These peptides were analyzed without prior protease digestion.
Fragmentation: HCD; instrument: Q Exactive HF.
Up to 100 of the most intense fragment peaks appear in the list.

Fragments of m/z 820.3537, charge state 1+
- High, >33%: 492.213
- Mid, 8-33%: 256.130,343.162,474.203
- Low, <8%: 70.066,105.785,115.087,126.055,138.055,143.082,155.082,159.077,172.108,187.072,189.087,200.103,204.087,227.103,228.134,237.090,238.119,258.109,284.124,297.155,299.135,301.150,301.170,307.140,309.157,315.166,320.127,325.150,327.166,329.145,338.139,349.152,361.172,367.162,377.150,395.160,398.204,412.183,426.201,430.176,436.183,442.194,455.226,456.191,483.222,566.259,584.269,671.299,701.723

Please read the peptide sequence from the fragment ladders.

The precursor appears at m/z 820.3537 with charge 1+; its neutral mass is 819.346 Da.

y series (read from the C-terminus; start 19.018, water plus a proton):
y2 237.090: +218.072 = tentatively A + M(+15.99), or M + S, order unknown
y3 338.139: +101.049 = T
y4 395.160: +57.021 = G
y5 492.213: +97.053 = P
Beyond the last y ion, up to the whole peptide (MH+): 328.14 = a gap, left open

b ions, from the N-terminus, starting at a proton (1.007):
b2 143.082: +142.075 = a gap consistent with A + A
b3 200.103: +57.021 = G
b4 329.145: +129.042 = E
b5 426.201: +97.056 = P
b6 483.222: +57.021 = G
b7 584.269: +101.047 = T
b8 671.299: +87.030 = S
End of the b ladder to MH+ - H2O: 131.04 = M

Partial sequence: <gap 142.075>GEPGTSM.

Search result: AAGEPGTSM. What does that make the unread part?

142.075 = AA (calculated 142.074)
Whole peptide: calculated 819.343 Da, measured 819.346.

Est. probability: 0.99
Ions assigned: 70.066 [imm P], 115.087 [a2], 143.082 [b2], 155.082 [int(PG)], 159.077 [int(GT)], 172.108 [a3], 187.072 [int(GE)], 189.087 [int(TS)], 200.103 [b3], 227.103 [int(EP)], 237.090 [y2], 238.119 [int(PGT-H2O)], 256.130 [int(PGT)], 258.109 [int(AGE)], 284.124 [int(GEP)], 301.150 [a4], 320.127 [y3-H2O], 329.145 [b4], 338.139 [y3], 343.162 [int(PGTS)], 377.150 [y4-H2O], 395.160 [y4], 398.204 [a5], 426.201 [b5], 455.226 [a6], 474.203 [y5-H2O], 483.222 [b6], 492.213 [y5], 566.259 [b7-H2O], 584.269 [b7], 671.299 [b8]